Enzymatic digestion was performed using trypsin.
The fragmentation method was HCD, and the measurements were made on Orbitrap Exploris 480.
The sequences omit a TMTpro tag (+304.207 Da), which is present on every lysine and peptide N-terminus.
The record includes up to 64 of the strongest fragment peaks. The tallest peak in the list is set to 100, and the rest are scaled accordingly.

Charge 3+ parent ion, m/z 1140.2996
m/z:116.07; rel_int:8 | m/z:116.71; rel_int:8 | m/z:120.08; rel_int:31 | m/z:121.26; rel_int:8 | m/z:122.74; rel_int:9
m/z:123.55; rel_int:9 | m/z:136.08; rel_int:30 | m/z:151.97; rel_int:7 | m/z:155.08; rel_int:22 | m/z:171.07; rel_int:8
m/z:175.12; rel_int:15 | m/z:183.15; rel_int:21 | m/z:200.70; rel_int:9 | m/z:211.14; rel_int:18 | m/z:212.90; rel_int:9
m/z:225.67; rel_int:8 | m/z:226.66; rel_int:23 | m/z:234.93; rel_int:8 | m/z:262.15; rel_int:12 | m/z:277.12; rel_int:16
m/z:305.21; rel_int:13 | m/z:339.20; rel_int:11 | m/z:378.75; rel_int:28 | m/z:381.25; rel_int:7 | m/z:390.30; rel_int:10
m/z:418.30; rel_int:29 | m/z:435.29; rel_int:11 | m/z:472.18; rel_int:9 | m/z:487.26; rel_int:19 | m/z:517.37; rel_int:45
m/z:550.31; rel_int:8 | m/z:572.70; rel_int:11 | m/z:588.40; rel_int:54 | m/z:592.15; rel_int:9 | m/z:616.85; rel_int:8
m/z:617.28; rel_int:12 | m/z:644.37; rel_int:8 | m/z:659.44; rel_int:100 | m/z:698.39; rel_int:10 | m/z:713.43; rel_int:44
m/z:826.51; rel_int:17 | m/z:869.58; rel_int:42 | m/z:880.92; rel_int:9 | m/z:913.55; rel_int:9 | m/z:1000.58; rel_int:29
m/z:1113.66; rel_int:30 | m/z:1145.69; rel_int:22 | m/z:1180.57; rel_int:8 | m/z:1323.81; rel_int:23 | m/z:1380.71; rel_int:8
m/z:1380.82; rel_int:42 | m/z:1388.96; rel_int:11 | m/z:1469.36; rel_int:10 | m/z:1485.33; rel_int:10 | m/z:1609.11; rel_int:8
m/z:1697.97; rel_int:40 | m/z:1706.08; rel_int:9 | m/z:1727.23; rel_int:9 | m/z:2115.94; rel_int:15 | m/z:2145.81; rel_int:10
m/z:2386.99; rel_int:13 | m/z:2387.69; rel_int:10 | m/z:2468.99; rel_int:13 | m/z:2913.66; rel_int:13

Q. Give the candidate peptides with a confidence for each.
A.
- LVAAPLFELYDNAPGYGPIISSLPQLLSR [99%]

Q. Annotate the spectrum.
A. 120.08 [imm(F)] | 136.08 [imm(Y)] | 155.08 [internal-PG] | 175.12 [y1] | 183.15 [internal-PL-CO] | 211.14 [internal-PL] | 262.15 [y2] | 277.12 [internal-FE] | 305.21 [whole tag] | 339.20 [internal-LPQ] | 390.30 [a1] | 418.30 [b1] | 487.26 [internal-PLFE] | 517.37 [b2] | 588.40 [b3] | 659.44 [b4] | 713.43 [y6] | 826.51 [y7] | 869.58 [b6] | 913.55 [y8] | 1000.58 [y9] | 1113.66 [y10] | 1145.69 [b8] | 1323.81 [y12] | 1380.82 [y13] | 1697.97 [y16]

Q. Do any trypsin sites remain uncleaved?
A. None were missed.